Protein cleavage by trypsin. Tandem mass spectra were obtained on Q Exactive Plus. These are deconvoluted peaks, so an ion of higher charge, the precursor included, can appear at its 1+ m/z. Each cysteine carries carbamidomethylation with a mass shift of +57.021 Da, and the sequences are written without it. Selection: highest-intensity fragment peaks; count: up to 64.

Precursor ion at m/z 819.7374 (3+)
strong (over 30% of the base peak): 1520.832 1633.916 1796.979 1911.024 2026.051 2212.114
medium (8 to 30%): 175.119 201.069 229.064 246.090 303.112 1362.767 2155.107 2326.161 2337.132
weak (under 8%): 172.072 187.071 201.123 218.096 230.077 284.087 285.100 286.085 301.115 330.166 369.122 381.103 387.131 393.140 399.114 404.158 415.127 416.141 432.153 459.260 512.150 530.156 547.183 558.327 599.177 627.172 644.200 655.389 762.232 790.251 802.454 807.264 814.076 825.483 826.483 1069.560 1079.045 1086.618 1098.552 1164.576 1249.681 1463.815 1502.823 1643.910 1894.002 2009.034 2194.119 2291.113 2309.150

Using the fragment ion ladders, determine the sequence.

Given a precursor m/z of 819.7374 and a charge of 3+, the neutral mass equals 2456.190 Da.

Series: y; read from: C-terminus; start: water plus a proton (19.018):
y1 175.119: +156.101 = R
y? 655.389: +480.270 = a gap of unknown composition
y? 802.454: +147.065 = F
y? 1086.618: +284.164 = a gap that could be Q + R
y? 1249.681: +163.063 = Y
y? 1362.767: +113.086 = L/I
y? 1463.815: +101.048 = T
y? 1520.832: +57.017 = G
y? 1633.916: +113.084 = L/I
y? 1796.979: +163.063 = Y
y? 1911.024: +114.045 = N
y? 2026.051: +115.027 = D
y? 2155.107: +129.056 = E
y? 2212.114: +57.007 = G
y? 2326.161: +114.047 = N
Last y ion to MH+: 131.04 = M

The b series is read from the N-terminus and starts from a proton (1.007):
b2 246.090: +245.083 = a gap that could be M + N
b3 303.112: +57.022 = G
b4 432.153: +129.041 = E
b5 547.183: +115.030 = D

Putting the steps together: MNGEDNYLGTLY[gap 284.164]F[gap 480.270]R. This is not a full sequence. Read L as L or I.

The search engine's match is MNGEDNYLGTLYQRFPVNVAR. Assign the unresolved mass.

QR accounts for the 284.164 gap (calc. 284.160).
PVNVA accounts for the 480.270 gap (calc. 480.270).
Peptide mass: 2456.191 Da (calculated).

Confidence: 99%
Identified fragments: y1 = 175.119 | y6 = 655.389 | y7 = 802.454 | y9 = 1086.618 | y10 = 1249.681 | y11 = 1362.767 | y12 = 1463.815 | y13 = 1520.832 | y14 = 1633.916 | y15 = 1796.979 | y16 = 1911.024 | y17 = 2026.051 | y18 = 2155.107 | y19 = 2212.114 | y20 = 2326.161 | b2 = 246.090 | b3 = 303.112 | b4 = 432.153 | b5 = 547.183 | y13-H2O = 1502.823 | y16-NH3 = 1894.002 | y17-NH3 = 2009.034 | y19-H2O = 2194.119 | y20-NH3 = 2309.150 | b2-NH3 = 229.064 | b3-H2O = 285.100 | b3-NH3 = 286.085 | b4-NH3 = 415.127 | b5-NH3 = 530.156 | b6-NH3 = 644.200 | b7-NH3 = 807.264 | a2 = 218.096 | a4 = 404.158 | NG internal = 172.072 | GE internal = 187.071 | DN internal = 230.077 | NGE internal = 301.115 | DNY internal = 393.140 | NGED internal = 416.141